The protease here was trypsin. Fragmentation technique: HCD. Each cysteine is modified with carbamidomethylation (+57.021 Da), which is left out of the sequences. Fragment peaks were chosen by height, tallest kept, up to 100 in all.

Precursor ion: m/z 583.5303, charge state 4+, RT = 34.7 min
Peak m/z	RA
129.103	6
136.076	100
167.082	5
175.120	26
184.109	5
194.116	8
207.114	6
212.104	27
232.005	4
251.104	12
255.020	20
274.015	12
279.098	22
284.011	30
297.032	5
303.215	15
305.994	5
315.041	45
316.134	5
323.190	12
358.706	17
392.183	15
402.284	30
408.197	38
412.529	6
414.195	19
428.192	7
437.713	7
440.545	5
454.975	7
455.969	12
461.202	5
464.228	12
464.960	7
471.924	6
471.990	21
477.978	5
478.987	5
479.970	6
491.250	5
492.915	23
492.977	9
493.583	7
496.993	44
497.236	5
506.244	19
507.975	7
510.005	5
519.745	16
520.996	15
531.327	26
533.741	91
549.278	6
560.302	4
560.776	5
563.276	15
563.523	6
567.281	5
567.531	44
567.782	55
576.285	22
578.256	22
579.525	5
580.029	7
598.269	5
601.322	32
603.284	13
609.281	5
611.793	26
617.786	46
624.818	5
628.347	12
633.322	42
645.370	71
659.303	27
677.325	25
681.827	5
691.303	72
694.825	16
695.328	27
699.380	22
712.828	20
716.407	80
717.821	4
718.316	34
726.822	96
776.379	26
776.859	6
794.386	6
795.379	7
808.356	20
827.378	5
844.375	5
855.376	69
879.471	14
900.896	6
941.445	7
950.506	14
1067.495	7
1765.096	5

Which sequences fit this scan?
GPYREDHPNPAM[+15.9949]AYANEVKR
Reliability: 0.99

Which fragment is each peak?
Y immonium = 136.076; y1 = 175.120; int PN-CO = 184.109; int PN = 212.104; y2 = 303.215; int PAM[+15.9949] = 316.134; y5++ = 323.190; y6++ = 358.706; y3 = 402.284; b7++ = 428.192; b12+++ = 461.202; y13+++ = 492.915; y4 = 531.327; b9++ = 533.741; y9++ = 549.278; p-CH4SO++++ = 567.531; p-CH4SO++++ M+1 = 567.782; y10-NH3++ = 576.285; int PNPAM[+15.9949]A = 598.269; y11-CH4SO++ = 601.322; b5 = 603.284; b11++ = 617.786; y5-NH3 = 628.347; y11++ = 633.322; y5 = 645.370; y12-NH3++ = 681.827; b12++ = 691.303; y6-NH3 = 699.380; y6 = 716.407; b13-H2O++ = 717.821; b6 = 718.316; b13++ = 726.822; b14++ = 808.356; a7 = 827.378; b7 = 855.376; y7 = 879.471; b16++ = 900.896; y8 = 950.506

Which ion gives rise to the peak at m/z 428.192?
m/z 428.192 represents b7++, namely the first 7 residues (GPYREDH), charge 2+.